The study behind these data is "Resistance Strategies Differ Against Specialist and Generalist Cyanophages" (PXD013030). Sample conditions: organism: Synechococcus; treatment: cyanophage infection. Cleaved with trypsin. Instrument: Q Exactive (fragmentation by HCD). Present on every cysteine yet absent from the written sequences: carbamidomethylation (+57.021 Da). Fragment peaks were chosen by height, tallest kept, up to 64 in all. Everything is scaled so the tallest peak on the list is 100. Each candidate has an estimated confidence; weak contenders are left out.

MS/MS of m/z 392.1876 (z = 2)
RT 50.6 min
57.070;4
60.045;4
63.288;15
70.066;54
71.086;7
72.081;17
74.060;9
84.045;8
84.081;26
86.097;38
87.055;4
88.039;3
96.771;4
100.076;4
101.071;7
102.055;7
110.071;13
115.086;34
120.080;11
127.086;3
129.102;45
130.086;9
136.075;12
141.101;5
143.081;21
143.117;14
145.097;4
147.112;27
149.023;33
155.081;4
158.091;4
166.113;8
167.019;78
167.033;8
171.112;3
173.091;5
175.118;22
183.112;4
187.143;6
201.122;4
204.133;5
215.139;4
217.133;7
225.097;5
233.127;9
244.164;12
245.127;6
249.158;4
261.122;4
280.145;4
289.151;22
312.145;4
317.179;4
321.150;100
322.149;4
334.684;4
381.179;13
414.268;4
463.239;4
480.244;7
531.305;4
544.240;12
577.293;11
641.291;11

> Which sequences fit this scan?
AAPYSM(ox)K
Probability correct: 99%

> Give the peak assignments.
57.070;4 [?]
60.045;4 [Imm-S]
63.288;15 [?]
70.066;54 [Imm-P]
71.086;7 [?]
72.081;17 [?]
74.060;9 [?]
84.045;8 [?]
84.081;26 [Imm-K-NH3]
86.097;38 [?]
87.055;4 [?]
88.039;3 [?]
96.771;4 [?]
100.076;4 [?]
101.071;7 [?]
102.055;7 [?]
110.071;13 [?]
115.086;34 [a2]
120.080;11 [?]
127.086;3 [?]
129.102;45 [y1-H2O]
130.086;9 [y1-NH3]
136.075;12 [Imm-Y]
141.101;5 [?]
143.081;21 [b2]
143.117;14 [?]
145.097;4 [?]
147.112;27 [y1]
149.023;33 [?]
155.081;4 [?]
158.091;4 [?]
166.113;8 [?]
167.019;78 [?]
167.033;8 [?]
171.112;3 [?]
173.091;5 [?]
175.118;22 [?]
183.112;4 [?]
187.143;6 [?]
201.122;4 [?]
204.133;5 [?]
215.139;4 [?]
217.133;7 [?]
225.097;5 [?]
233.127;9 [?]
244.164;12 [?]
245.127;6 [?]
249.158;4 [?]
261.122;4 [?]
280.145;4 [?]
289.151;22 [y5-CH4SO^2]
312.145;4 [y5-H2O^2]
317.179;4 [y3-CH4SO]
321.150;100 [y5^2]
322.149;4 [?]
334.684;4 [?]
381.179;13 [y3]
414.268;4 [?]
463.239;4 [?]
480.244;7 [y4-CH4SO]
531.305;4 [?]
544.240;12 [y4]
577.293;11 [y5-CH4SO]
641.291;11 [y5]

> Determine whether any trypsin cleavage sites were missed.
Missed sites: 0.

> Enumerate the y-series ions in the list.
y1, y3, y4 and y5.

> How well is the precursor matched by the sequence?
Since the calculated m/z is 392.1889, the error works out to -3.4 ppm.